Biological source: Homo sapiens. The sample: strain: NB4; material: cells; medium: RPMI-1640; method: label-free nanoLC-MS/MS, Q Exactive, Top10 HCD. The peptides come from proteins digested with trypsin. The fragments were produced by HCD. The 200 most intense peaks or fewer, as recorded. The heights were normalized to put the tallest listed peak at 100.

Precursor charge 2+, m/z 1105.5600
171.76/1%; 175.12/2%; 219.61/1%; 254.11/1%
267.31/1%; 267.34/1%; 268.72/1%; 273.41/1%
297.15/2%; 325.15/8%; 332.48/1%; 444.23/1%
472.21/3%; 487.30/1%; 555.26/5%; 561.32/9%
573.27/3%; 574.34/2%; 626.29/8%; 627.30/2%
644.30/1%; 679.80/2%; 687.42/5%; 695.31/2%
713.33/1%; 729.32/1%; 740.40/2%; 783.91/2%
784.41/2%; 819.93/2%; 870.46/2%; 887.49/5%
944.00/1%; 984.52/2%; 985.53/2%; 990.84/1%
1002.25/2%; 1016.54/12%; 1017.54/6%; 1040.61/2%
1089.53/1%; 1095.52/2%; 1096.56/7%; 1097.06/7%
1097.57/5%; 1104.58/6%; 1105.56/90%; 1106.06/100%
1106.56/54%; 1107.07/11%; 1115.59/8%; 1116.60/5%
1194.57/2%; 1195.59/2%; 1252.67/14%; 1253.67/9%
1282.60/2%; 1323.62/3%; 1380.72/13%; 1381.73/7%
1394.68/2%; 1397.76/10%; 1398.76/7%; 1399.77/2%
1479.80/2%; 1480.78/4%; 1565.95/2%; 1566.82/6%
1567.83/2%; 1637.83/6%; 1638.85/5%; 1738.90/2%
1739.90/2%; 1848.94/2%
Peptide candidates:
* (pyro)-QAAAFTASVQHVEAELSAQIR (confidence 99%)
Molecular formula: C96H152N28O32 | Calculated monoisotopic mass: 2209.1127 Da | Error: -3.3 ppm | Matched intensity: 85% | Backbone bonds with an ion: 16 of 20 | From protein: Mediator of RNA polymerase II transcription subunit 11 (MED11, Q9P086) | Protein's organism: Homo sapiens | Order not shown by the fragments: Q1-A3, A18-I20
Labelled peaks: y1 175.12, b3 254.11, a4 297.15, b4 325.15, b5 472.21, y4 487.30, b6-H2O 555.26, b6 573.27, y5 574.34, b7-H2O 626.29, b7-H2O isotope 627.30, b7 644.30, y6 687.42, b8-H2O 713.33, y13^2+ 740.40, y14^2+ 783.91, y8-NH3 870.46, y8 887.49, y9 1016.54, y9 isotope 1017.54, b11 1095.52, precursor-H2O^2+ 1096.56, precursor-H2O^2+ isotope 1097.06, precursor-H2O^2+ 2nd isotope 1097.57, precursor^2+ 1105.56, precursor^2+ isotope 1106.06, precursor^2+ 2nd isotope 1106.56, precursor^2+ 3rd isotope 1107.07, y10 1115.59, y10 isotope 1116.60, b12 1194.57, y11 1252.67, y11 isotope 1253.67, b13 1323.62, y12 1380.72, y12 isotope 1381.73, b14 1394.68, y13 1479.80, y14 1566.82, y14 isotope 1567.83, y15 1637.83, y16 1738.90, y16 isotope 1739.90